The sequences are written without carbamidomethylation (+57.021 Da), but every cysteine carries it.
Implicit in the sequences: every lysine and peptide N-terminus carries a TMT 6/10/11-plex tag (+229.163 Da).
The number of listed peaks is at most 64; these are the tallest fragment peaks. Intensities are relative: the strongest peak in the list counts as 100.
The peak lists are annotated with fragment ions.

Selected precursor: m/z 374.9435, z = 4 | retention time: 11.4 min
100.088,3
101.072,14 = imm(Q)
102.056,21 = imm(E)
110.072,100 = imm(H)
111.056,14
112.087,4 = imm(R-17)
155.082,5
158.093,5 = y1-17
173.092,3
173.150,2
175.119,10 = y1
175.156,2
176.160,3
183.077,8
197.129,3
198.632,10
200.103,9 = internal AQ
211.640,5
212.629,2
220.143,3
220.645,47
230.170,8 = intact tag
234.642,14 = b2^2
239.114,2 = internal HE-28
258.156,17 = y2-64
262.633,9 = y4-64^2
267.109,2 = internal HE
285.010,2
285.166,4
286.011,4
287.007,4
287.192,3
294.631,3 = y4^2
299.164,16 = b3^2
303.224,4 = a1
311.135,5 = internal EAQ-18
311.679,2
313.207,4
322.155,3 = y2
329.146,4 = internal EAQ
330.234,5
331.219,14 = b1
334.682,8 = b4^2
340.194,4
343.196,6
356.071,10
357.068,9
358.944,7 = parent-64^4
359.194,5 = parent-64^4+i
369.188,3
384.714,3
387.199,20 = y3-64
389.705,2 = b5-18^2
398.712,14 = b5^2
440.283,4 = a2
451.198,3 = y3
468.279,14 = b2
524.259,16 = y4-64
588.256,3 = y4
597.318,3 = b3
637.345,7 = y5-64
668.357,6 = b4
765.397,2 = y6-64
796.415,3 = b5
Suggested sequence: THEAQIHEM(ox)R
ID confidence: 99%
Chemical formula: C59[13C]4H102N19[15N]O20S
Precursor mass error: +3.0 ppm
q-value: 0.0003
Organism: Oreochromis niloticus
Precursor neutral mass: 1495.745 Da

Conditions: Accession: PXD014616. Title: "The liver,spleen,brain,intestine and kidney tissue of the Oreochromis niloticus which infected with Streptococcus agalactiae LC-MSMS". The specimen is from Oreochromis niloticus niloticus. Experimental condition: fraction: 5. Enzyme used for proteolysis: trypsin. The measurements used Q Exactive as the mass spectrometer and HCD for fragmentation.